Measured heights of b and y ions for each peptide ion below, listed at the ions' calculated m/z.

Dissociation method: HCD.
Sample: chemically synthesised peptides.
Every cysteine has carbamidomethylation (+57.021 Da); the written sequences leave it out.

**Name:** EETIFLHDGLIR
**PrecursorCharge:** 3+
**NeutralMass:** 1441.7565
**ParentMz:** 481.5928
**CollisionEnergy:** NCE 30
peak_mz:175.119 abundance:8 ann:y1
peak_mz:259.092 abundance:4 ann:b2
peak_mz:288.203 abundance:2 ann:y2
peak_mz:355.701 abundance:100 ann:y6++
peak_mz:401.287 abundance:1 ann:y3
peak_mz:412.243 abundance:34 ann:y7++
peak_mz:458.309 abundance:25 ann:y4
peak_mz:485.777 abundance:85 ann:y8++
peak_mz:542.319 abundance:17 ann:y9++
peak_mz:573.336 abundance:42 ann:y5
peak_mz:592.843 abundance:14 ann:y10++
peak_mz:710.394 abundance:51 ann:y6
peak_mz:823.478 abundance:14 ann:y7
peak_mz:970.547 abundance:16 ann:y8
$$$$

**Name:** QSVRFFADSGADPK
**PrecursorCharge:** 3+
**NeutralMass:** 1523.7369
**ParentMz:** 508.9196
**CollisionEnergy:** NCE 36
peak_mz:147.113 abundance:22 ann:y1
peak_mz:216.098 abundance:5 ann:b2
peak_mz:244.166 abundance:100 ann:y2
peak_mz:471.267 abundance:1 ann:b4
peak_mz:487.251 abundance:4 ann:y5
peak_mz:574.283 abundance:7 ann:y6
peak_mz:618.336 abundance:1 ann:b5
peak_mz:689.310 abundance:6 ann:y7
peak_mz:760.347 abundance:3 ann:y8
peak_mz:765.404 abundance:3 ann:b6
peak_mz:836.441 abundance:1 ann:b7
peak_mz:951.468 abundance:4 ann:b8
$$$$

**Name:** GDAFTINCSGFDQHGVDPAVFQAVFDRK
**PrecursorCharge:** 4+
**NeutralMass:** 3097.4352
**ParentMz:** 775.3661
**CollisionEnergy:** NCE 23
peak_mz:147.113 abundance:2 ann:y1
peak_mz:173.056 abundance:4 ann:b2
peak_mz:244.093 abundance:34 ann:b3
peak_mz:303.214 abundance:8 ann:y2
peak_mz:332.692 abundance:1 ann:y5++
peak_mz:391.161 abundance:10 ann:b4
peak_mz:418.241 abundance:1 ann:y3
peak_mz:432.240 abundance:3 ann:y7++
peak_mz:492.209 abundance:16 ann:b5
peak_mz:505.775 abundance:6 ann:y8++
peak_mz:555.309 abundance:2 ann:y9++
peak_mz:565.309 abundance:6 ann:y4
peak_mz:605.293 abundance:7 ann:b6
peak_mz:639.354 abundance:18 ann:y11++
peak_mz:643.659 abundance:4 ann:y17+++
peak_mz:664.378 abundance:7 ann:y5
peak_mz:692.681 abundance:2 ann:y18+++
peak_mz:696.867 abundance:3 ann:y12++
peak_mz:711.689 abundance:9 ann:y19+++
peak_mz:719.336 abundance:2 ann:b7
peak_mz:735.415 abundance:11 ann:y6
peak_mz:740.699 abundance:17 ann:y20+++
peak_mz:746.401 abundance:2 ann:y13++
peak_mz:774.912 abundance:8 ann:y14++
peak_mz:794.043 abundance:31 ann:y21+++
peak_mz:832.057 abundance:100 ann:y22+++
peak_mz:843.442 abundance:6 ann:y15++
peak_mz:863.473 abundance:7 ann:y7
peak_mz:869.752 abundance:56 ann:y23+++
peak_mz:903.434 abundance:70 ann:y24+++
peak_mz:907.471 abundance:4 ann:y16++
peak_mz:952.457 abundance:13 ann:y25+++
peak_mz:964.984 abundance:3 ann:y17++
peak_mz:976.136 abundance:3 ann:y26+++
peak_mz:984.784 abundance:2 ann:b27+++
peak_mz:1010.542 abundance:8 ann:y8
peak_mz:1038.519 abundance:3 ann:y18++
peak_mz:1044.958 abundance:2 ann:b20++
peak_mz:1067.029 abundance:5 ann:y19++
peak_mz:1109.610 abundance:1 ann:y9
peak_mz:1110.545 abundance:8 ann:y20++
peak_mz:1190.561 abundance:4 ann:y21++
peak_mz:1247.582 abundance:6 ann:y22++
peak_mz:1277.700 abundance:3 ann:y11
$$$$

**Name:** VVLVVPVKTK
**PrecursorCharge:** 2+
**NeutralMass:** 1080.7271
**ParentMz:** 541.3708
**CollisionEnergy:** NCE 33
peak_mz:147.113 abundance:14 ann:y1
peak_mz:199.144 abundance:59 ann:b2
peak_mz:248.160 abundance:4 ann:y2
peak_mz:286.692 abundance:3 ann:y5++
peak_mz:312.228 abundance:49 ann:b3
peak_mz:336.226 abundance:3 ann:y6++
peak_mz:376.255 abundance:12 ann:y3
peak_mz:411.297 abundance:15 ann:b4
peak_mz:442.302 abundance:6 ann:y8++
peak_mz:475.324 abundance:2 ann:y4
peak_mz:572.377 abundance:100 ann:y5
peak_mz:671.445 abundance:57 ann:y6
peak_mz:770.513 abundance:41 ann:y7
peak_mz:883.598 abundance:71 ann:y8
peak_mz:982.666 abundance:5 ann:y9
$$$$

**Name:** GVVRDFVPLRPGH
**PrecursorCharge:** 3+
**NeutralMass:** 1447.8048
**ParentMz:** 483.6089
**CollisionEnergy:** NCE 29
peak_mz:156.077 abundance:11 ann:y1
peak_mz:157.097 abundance:4 ann:b2
peak_mz:213.098 abundance:1 ann:y2
peak_mz:233.630 abundance:1 ann:y4++
peak_mz:256.166 abundance:1 ann:b3
peak_mz:264.150 abundance:1 ann:b5++
peak_mz:290.172 abundance:1 ann:y5++
peak_mz:310.151 abundance:7 ann:y3
peak_mz:337.685 abundance:6 ann:b6++
peak_mz:338.698 abundance:83 ann:y6++
peak_mz:387.219 abundance:1 ann:b7++
peak_mz:388.232 abundance:4 ann:y7++
peak_mz:412.267 abundance:2 ann:b4
peak_mz:435.745 abundance:1 ann:b8++
peak_mz:461.767 abundance:1 ann:y8++
peak_mz:466.252 abundance:6 ann:y4
peak_mz:492.287 abundance:1 ann:b9++
peak_mz:519.280 abundance:1 ann:y9++
peak_mz:527.294 abundance:10 ann:b5
peak_mz:570.338 abundance:5 ann:b10++
peak_mz:579.336 abundance:11 ann:y5
peak_mz:597.331 abundance:1 ann:y10++
peak_mz:618.864 abundance:1 ann:b11++
peak_mz:646.865 abundance:9 ann:y11++
peak_mz:647.375 abundance:20 ann:b12++
peak_mz:674.362 abundance:60 ann:b6
peak_mz:676.389 abundance:100 ann:y6
peak_mz:696.399 abundance:1 ann:y12++
peak_mz:773.430 abundance:20 ann:b7
peak_mz:775.457 abundance:2 ann:y7
peak_mz:922.526 abundance:1 ann:y8
peak_mz:983.567 abundance:1 ann:b9
$$$$

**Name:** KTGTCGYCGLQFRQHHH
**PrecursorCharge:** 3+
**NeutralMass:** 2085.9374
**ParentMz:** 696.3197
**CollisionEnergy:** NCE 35
peak_mz:156.077 abundance:100 ann:y1
peak_mz:230.150 abundance:3 ann:b2
peak_mz:293.136 abundance:10 ann:y2
peak_mz:430.195 abundance:2 ann:y3
peak_mz:558.253 abundance:2 ann:y4
peak_mz:660.312 abundance:4 ann:y10++
peak_mz:765.353 abundance:2 ann:b13++
peak_mz:770.355 abundance:6 ann:y12++
peak_mz:829.382 abundance:4 ann:b14++
peak_mz:850.370 abundance:6 ann:y13++
peak_mz:861.423 abundance:5 ann:y6
peak_mz:897.912 abundance:17 ann:b15++
peak_mz:929.405 abundance:16 ann:y15++
peak_mz:966.441 abundance:15 ann:b16++
peak_mz:979.928 abundance:20 ann:y16++
peak_mz:989.481 abundance:4 ann:y7
$$$$

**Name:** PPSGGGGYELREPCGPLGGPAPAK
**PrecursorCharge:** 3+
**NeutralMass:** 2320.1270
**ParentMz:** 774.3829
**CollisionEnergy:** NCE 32
peak_mz:147.113 abundance:26 ann:y1
peak_mz:195.113 abundance:6 ann:b2
peak_mz:218.150 abundance:13 ann:y2
peak_mz:282.145 abundance:7 ann:b3
peak_mz:315.203 abundance:100 ann:y3
peak_mz:339.166 abundance:3 ann:b4
peak_mz:386.240 abundance:3 ann:y4
peak_mz:396.188 abundance:2 ann:b5
peak_mz:404.240 abundance:1 ann:y9++
peak_mz:483.293 abundance:8 ann:y5
peak_mz:510.231 abundance:1 ann:b7
peak_mz:536.265 abundance:4 ann:b11++
peak_mz:540.314 abundance:9 ann:y6
peak_mz:561.292 abundance:4 ann:y12++
peak_mz:597.336 abundance:13 ann:y7
peak_mz:600.786 abundance:8 ann:b12++
peak_mz:673.294 abundance:3 ann:b8
peak_mz:710.420 abundance:2 ann:y8
peak_mz:729.328 abundance:5 ann:b14++
peak_mz:757.838 abundance:19 ann:b15++
peak_mz:760.406 abundance:25 ann:y15++
peak_mz:802.337 abundance:11 ann:b9
peak_mz:806.365 abundance:3 ann:b16++
peak_mz:824.927 abundance:4 ann:y16++
peak_mz:862.907 abundance:12 ann:b17++
peak_mz:864.494 abundance:6 ann:y10
peak_mz:891.417 abundance:7 ann:b18++
peak_mz:915.421 abundance:2 ann:b10
peak_mz:919.928 abundance:37 ann:b19++
peak_mz:934.970 abundance:6 ann:y18++
peak_mz:963.481 abundance:8 ann:y19++
peak_mz:968.455 abundance:4 ann:b20++
peak_mz:991.991 abundance:7 ann:y20++
peak_mz:1003.973 abundance:47 ann:b21++
peak_mz:1020.502 abundance:27 ann:y21++
peak_mz:1064.018 abundance:44 ann:y22++
peak_mz:1088.018 abundance:6 ann:b23++
peak_mz:1112.544 abundance:28 ann:y23++
peak_mz:1121.577 abundance:10 ann:y12
peak_mz:1200.564 abundance:4 ann:b12
$$$$

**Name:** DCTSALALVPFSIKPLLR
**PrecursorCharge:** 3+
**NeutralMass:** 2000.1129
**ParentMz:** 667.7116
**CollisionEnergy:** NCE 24
peak_mz:175.119 abundance:2 ann:y1
peak_mz:276.065 abundance:52 ann:b2
peak_mz:377.113 abundance:17 ann:b3
peak_mz:413.779 abundance:1 ann:y7++
peak_mz:464.145 abundance:5 ann:b4
peak_mz:487.313 abundance:1 ann:y8++
peak_mz:498.340 abundance:6 ann:y4
peak_mz:535.182 abundance:11 ann:b5
peak_mz:535.840 abundance:80 ann:y9++
peak_mz:585.374 abundance:34 ann:y10++
peak_mz:626.435 abundance:3 ann:y5
peak_mz:641.916 abundance:46 ann:y11++
peak_mz:648.266 abundance:11 ann:b6
peak_mz:677.434 abundance:100 ann:y12++
peak_mz:719.303 abundance:8 ann:b7
peak_mz:733.977 abundance:87 ann:y13++
peak_mz:739.519 abundance:2 ann:y6
peak_mz:769.495 abundance:45 ann:y14++
peak_mz:813.011 abundance:69 ann:y15++
peak_mz:826.551 abundance:3 ann:y7
peak_mz:832.387 abundance:4 ann:b8
peak_mz:863.535 abundance:89 ann:y16++
peak_mz:931.455 abundance:2 ann:b9
peak_mz:1070.672 abundance:58 ann:y9
peak_mz:1169.740 abundance:5 ann:y10
peak_mz:1282.825 abundance:2 ann:y11
peak_mz:1353.862 abundance:2 ann:y12
$$$$

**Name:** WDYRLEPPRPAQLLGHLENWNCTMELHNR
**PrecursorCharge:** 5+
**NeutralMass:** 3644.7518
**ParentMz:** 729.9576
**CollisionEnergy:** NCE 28
peak_mz:175.119 abundance:71 ann:y1
peak_mz:213.614 abundance:15 ann:y3++
peak_mz:270.156 abundance:22 ann:y4++
peak_mz:289.162 abundance:30 ann:y2
peak_mz:426.221 abundance:82 ann:y3
peak_mz:530.737 abundance:17 ann:y8++
peak_mz:539.305 abundance:81 ann:y4
peak_mz:607.309 abundance:22 ann:b9++
peak_mz:644.008 abundance:29 ann:b16+++
peak_mz:668.347 abundance:100 ann:y5
peak_mz:681.702 abundance:19 ann:b17+++
peak_mz:724.716 abundance:38 ann:b18+++
peak_mz:755.383 abundance:41 ann:b12++
peak_mz:762.731 abundance:83 ann:b19+++
peak_mz:779.372 abundance:22 ann:y19+++
peak_mz:799.388 abundance:89 ann:y6
peak_mz:811.926 abundance:29 ann:b13++
peak_mz:824.757 abundance:24 ann:b20+++
peak_mz:862.772 abundance:25 ann:b21+++
peak_mz:863.405 abundance:83 ann:b6
peak_mz:868.468 abundance:38 ann:b14++
peak_mz:896.978 abundance:84 ann:b15++
peak_mz:900.436 abundance:67 ann:y7
peak_mz:916.115 abundance:18 ann:b22+++
peak_mz:965.508 abundance:54 ann:b16++
peak_mz:1060.466 abundance:25 ann:y8
peak_mz:1086.571 abundance:29 ann:b18++
peak_mz:1143.593 abundance:23 ann:b19++
$$$$

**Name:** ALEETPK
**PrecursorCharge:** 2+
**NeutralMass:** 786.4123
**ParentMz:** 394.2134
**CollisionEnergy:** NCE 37
peak_mz:147.113 abundance:22 ann:y1
peak_mz:185.128 abundance:11 ann:b2
peak_mz:244.166 abundance:100 ann:y2
peak_mz:345.213 abundance:15 ann:y3
peak_mz:474.256 abundance:5 ann:y4
peak_mz:603.298 abundance:20 ann:y5
peak_mz:716.383 abundance:3 ann:y6
$$$$

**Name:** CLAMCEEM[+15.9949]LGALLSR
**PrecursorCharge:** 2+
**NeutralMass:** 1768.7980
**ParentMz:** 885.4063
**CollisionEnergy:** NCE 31
peak_mz:175.119 abundance:9 ann:y1
peak_mz:262.151 abundance:22 ann:y2
peak_mz:274.122 abundance:49 ann:b2
peak_mz:345.159 abundance:100 ann:b3
peak_mz:375.235 abundance:20 ann:y3
peak_mz:476.200 abundance:9 ann:b4
peak_mz:488.319 abundance:15 ann:y4
peak_mz:559.356 abundance:8 ann:y5
peak_mz:616.378 abundance:34 ann:y6
peak_mz:636.230 abundance:2 ann:b5
peak_mz:647.810 abundance:7 ann:y11++
peak_mz:713.330 abundance:5 ann:y12++
peak_mz:729.462 abundance:15 ann:y7
peak_mz:748.849 abundance:1 ann:y13++
peak_mz:765.273 abundance:1 ann:b6
peak_mz:805.391 abundance:1 ann:y14++
peak_mz:876.497 abundance:13 ann:y8
peak_mz:894.315 abundance:3 ann:b7
peak_mz:1005.540 abundance:22 ann:y9
peak_mz:1041.351 abundance:3 ann:b8
peak_mz:1134.582 abundance:27 ann:y10
peak_mz:1282.493 abundance:3 ann:b11
peak_mz:1294.613 abundance:43 ann:y11
peak_mz:1395.578 abundance:1 ann:b12
peak_mz:1425.653 abundance:29 ann:y12
peak_mz:1496.691 abundance:29 ann:y13
$$$$

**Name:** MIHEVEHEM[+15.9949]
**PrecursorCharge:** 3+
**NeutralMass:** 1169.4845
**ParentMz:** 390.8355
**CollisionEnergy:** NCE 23
peak_mz:166.053 abundance:6 ann:y1
peak_mz:191.599 abundance:1 ann:b3++
peak_mz:245.132 abundance:1 ann:b2
peak_mz:256.120 abundance:2 ann:b4++
peak_mz:295.096 abundance:3 ann:y2
peak_mz:305.655 abundance:1 ann:b5++
peak_mz:330.637 abundance:1 ann:y5++
peak_mz:382.191 abundance:5 ann:b3
peak_mz:395.158 abundance:1 ann:y6++
peak_mz:438.705 abundance:4 ann:b7++
peak_mz:463.687 abundance:33 ann:y7++
peak_mz:503.227 abundance:5 ann:b8++
peak_mz:511.233 abundance:16 ann:b4
peak_mz:520.229 abundance:100 ann:y8++
peak_mz:561.197 abundance:10 ann:y4
peak_mz:610.302 abundance:1 ann:b5
peak_mz:660.266 abundance:6 ann:y5
peak_mz:739.344 abundance:2 ann:b6
peak_mz:789.308 abundance:15 ann:y6
peak_mz:926.367 abundance:1 ann:y7
$$$$

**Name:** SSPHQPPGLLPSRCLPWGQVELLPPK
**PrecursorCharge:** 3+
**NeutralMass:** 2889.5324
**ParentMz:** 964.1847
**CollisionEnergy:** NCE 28
peak_mz:147.113 abundance:3 ann:y1
peak_mz:244.166 abundance:9 ann:y2
peak_mz:341.218 abundance:92 ann:y3
peak_mz:409.183 abundance:20 ann:b4
peak_mz:454.302 abundance:4 ann:y4
peak_mz:537.242 abundance:71 ann:b5
peak_mz:634.294 abundance:2 ann:b6
peak_mz:814.422 abundance:6 ann:b15++
peak_mz:901.453 abundance:3 ann:b9
peak_mz:939.009 abundance:4 ann:y16++
peak_mz:955.988 abundance:7 ann:b17++
peak_mz:1014.537 abundance:4 ann:b10
peak_mz:1048.528 abundance:5 ann:b19++
peak_mz:1098.063 abundance:3 ann:b20++
peak_mz:1129.130 abundance:7 ann:y20++
peak_mz:1162.584 abundance:9 ann:b21++
peak_mz:1177.656 abundance:100 ann:y21++
peak_mz:1219.126 abundance:8 ann:b22++
peak_mz:1241.686 abundance:10 ann:y22++
peak_mz:1263.710 abundance:3 ann:y11
peak_mz:1275.668 abundance:17 ann:b23++
peak_mz:1358.741 abundance:3 ann:y24++
$$$$

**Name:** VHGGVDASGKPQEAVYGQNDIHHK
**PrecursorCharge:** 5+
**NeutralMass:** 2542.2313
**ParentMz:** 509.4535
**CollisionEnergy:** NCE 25
peak_mz:147.113 abundance:6 ann:y1
peak_mz:237.135 abundance:18 ann:b2
peak_mz:283.140 abundance:12 ann:b6++
peak_mz:284.172 abundance:8 ann:y2
peak_mz:294.156 abundance:3 ann:b3
peak_mz:318.659 abundance:8 ann:b7++
peak_mz:351.178 abundance:12 ann:b4
peak_mz:362.175 abundance:3 ann:b8++
peak_mz:371.181 abundance:5 ann:y9+++
peak_mz:382.196 abundance:3 ann:y6++
peak_mz:404.204 abundance:3 ann:y10+++
peak_mz:421.231 abundance:6 ann:y3
peak_mz:421.542 abundance:3 ann:b13+++
peak_mz:445.221 abundance:2 ann:b14+++
peak_mz:446.225 abundance:4 ann:y7++
peak_mz:450.246 abundance:30 ann:b5
peak_mz:474.736 abundance:29 ann:y8++
peak_mz:478.244 abundance:5 ann:b15+++
peak_mz:534.315 abundance:5 ann:y4
peak_mz:545.934 abundance:11 ann:y14+++
peak_mz:556.268 abundance:80 ann:y9++
peak_mz:565.273 abundance:48 ann:b6
peak_mz:567.289 abundance:9 ann:b12++
peak_mz:588.632 abundance:3 ann:y15+++
peak_mz:605.802 abundance:35 ann:y10++
peak_mz:607.639 abundance:52 ann:y16+++
peak_mz:631.810 abundance:18 ann:b13++
peak_mz:632.306 abundance:17 ann:b19+++
peak_mz:636.310 abundance:24 ann:b7
peak_mz:636.650 abundance:100 ann:y17+++
peak_mz:641.320 abundance:12 ann:y11++
peak_mz:649.342 abundance:5 ann:y5
peak_mz:660.329 abundance:23 ann:y18+++
peak_mz:667.328 abundance:20 ann:b14++
peak_mz:698.672 abundance:8 ann:y19+++
peak_mz:705.842 abundance:3 ann:y12++
peak_mz:708.343 abundance:4 ann:b21+++
peak_mz:716.863 abundance:4 ann:b15++
peak_mz:763.385 abundance:6 ann:y6
peak_mz:780.363 abundance:2 ann:b9
peak_mz:818.397 abundance:28 ann:y14++
peak_mz:891.443 abundance:2 ann:y7
peak_mz:948.465 abundance:7 ann:y8
peak_mz:1111.528 abundance:4 ann:y9
$$$$